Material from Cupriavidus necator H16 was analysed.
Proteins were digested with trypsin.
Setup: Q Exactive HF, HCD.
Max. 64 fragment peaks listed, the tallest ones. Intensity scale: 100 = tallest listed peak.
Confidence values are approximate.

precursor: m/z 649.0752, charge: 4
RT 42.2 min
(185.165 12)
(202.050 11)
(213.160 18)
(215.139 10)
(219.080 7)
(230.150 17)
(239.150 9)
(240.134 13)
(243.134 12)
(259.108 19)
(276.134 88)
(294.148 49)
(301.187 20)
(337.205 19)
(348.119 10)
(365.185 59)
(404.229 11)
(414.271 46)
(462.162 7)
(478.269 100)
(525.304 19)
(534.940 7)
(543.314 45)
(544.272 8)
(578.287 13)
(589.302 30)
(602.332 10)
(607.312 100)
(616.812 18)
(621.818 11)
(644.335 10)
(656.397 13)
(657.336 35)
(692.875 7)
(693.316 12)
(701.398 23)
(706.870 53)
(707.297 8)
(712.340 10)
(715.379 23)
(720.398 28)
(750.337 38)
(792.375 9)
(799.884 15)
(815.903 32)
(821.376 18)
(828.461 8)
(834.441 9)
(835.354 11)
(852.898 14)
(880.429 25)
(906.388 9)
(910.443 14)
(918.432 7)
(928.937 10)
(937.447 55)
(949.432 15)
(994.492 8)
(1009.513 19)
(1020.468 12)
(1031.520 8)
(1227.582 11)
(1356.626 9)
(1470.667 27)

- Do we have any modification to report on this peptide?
  Yes, modified as follows: dioxidation on W13 and oxidation on M20.

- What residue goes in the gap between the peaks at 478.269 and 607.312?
  Subtraction gives 129.043, which matches the residue mass of glutamate (E) (129.043).

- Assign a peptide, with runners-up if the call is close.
  FQKPTVFEQHAVW(diox)ENLELAM(ox)K
Chance of being right: 0.90

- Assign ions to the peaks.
  int LE-CO	215.139
int AM(ox)	219.080
y2-CH4SO	230.150
int LE	243.134
b2-NH3	259.108
b2	276.134
y2	294.148
y3-CH4SO	301.187
int W(diox)E	348.119
y3	365.185
b3	404.229
y4-CH4SO	414.271
int W(diox)EN	462.162
y4	478.269
y5-CH4SO	543.314
b13 3+	544.272
y5-H2O	589.302
b5	602.332
y5	607.312
b10 2+	621.818
y6-CH4SO	656.397
b11 2+	657.336
b6	701.398
b12 2+	706.870
y6	720.398
y13-H2O 2+	799.884
b13 2+	815.903
y7	834.441
b14 2+	880.429
b15-NH3 2+	928.937
b15 2+	937.447

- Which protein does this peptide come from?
  ABC-type transporter, ATPase component: HAAT family (urtD, Q0KCQ2), residues 120 to 140.